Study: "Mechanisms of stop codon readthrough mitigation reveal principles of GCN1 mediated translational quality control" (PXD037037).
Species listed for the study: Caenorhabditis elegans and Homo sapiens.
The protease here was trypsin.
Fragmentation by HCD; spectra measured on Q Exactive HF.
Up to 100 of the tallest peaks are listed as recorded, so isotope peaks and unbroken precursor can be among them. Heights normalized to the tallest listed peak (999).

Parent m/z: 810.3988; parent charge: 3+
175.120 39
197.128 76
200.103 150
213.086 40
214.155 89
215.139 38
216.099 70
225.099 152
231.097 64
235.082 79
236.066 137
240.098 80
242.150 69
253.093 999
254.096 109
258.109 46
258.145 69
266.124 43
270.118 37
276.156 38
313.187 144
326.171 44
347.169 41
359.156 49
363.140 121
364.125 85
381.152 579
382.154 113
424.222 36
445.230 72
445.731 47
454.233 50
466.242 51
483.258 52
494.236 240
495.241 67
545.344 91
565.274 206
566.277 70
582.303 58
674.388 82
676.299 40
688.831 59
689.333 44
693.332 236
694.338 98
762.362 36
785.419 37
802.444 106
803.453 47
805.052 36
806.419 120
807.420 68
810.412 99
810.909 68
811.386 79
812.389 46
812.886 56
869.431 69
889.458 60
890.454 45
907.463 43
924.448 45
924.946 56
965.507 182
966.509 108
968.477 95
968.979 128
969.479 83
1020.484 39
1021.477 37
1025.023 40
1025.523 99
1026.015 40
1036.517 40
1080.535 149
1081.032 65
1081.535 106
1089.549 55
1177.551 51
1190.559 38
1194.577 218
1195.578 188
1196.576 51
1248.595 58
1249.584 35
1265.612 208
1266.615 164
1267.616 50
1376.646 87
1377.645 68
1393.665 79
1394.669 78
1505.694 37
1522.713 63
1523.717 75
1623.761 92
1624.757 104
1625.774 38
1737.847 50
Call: DHQIAQLTEQANDYQERLEK (prob. 0.99)
PTMs: none | Molecular formula: C102H161N31O38 | Calculated mass: 2428.1619 Da | Precursor error: +5.2 ppm | Share of listed intensity explained: 85% | Bonds covered: 16 of 19 | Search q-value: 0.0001 | Order taken from the database: D1-H2, R17-L18, E19-K20
Peak assignments: 276.156 y2+ | 545.344 y4+ | 674.388 y5+ | 802.444 y6+ | 965.507 y7+ | 483.258 y7++ | 1080.535 y8+ | 1194.577 y9+ | 1265.612 y10+ | 1393.665 y11+ | 1522.713 y12+ | 1623.761 y13+ | 968.477 y16++ | 1025.023 y17++ | 253.093 b2+ | 381.152 b3+ | 494.236 b4+ | 565.274 b5+ | 693.332 b6+ | 347.169 b6++ | 806.419 b7+ | 907.463 b8+ | 454.233 b8++ | 1036.517 b9+ | 258.145 y2-H2O+ | 785.419 y6-NH3+ | 1177.551 y9-NH3+ | 1248.595 y10-NH3+ | 1376.646 y11-NH3+ | 688.831 y11-NH3++ | 1505.694 y12-NH3+ | 924.448 y15-NH3++ | 235.082 b2-H2O+ | 363.140 b3-H2O+ | 364.125 b3-NH3+ | 676.299 b6-NH3+ | 889.458 b8-H2O+ | 445.230 b8-H2O++ | 225.099 a2+ | 466.242 a4+ | 197.128 internal LT-H2O | 200.103 internal AQ | 213.086 internal TE-H2O | 214.155 internal QI-CO | 215.139 internal LT | 231.097 internal TE | 240.098 internal EQ-H2O | 242.150 internal QI | 258.109 internal EQ | 266.124 internal HQ | 313.187 internal QIA | 359.156 internal TEQ | 254.096 b2+ M+1 | 382.154 b3+ M+1 | 445.731 b8-H2O++ M+1 | 495.241 b4+ M+1 | 566.277 b5+ M+1 | 689.333 y11-NH3++ M+1 | 694.338 b6+ M+1 | 803.453 y6+ M+1 | 807.420 b7+ M+1 | 890.454 b8-H2O+ M+1 | 924.946 y15-NH3++ M+1 | 966.509 y7+ M+1 | 968.979 y16++ M+1 | 969.479 y16++ M+2 | 1081.535 y8+ M+1 | 1195.578 y9+ M+1 | 1196.576 y9+ M+2 | 1266.615 y10+ M+1 | 1267.616 y10+ M+2 | 1377.645 y11-NH3+ M+1 | 1394.669 y11+ M+1 | 1523.717 y12+ M+1 | 1624.757 y13+ M+1 | 1625.774 y13+ M+2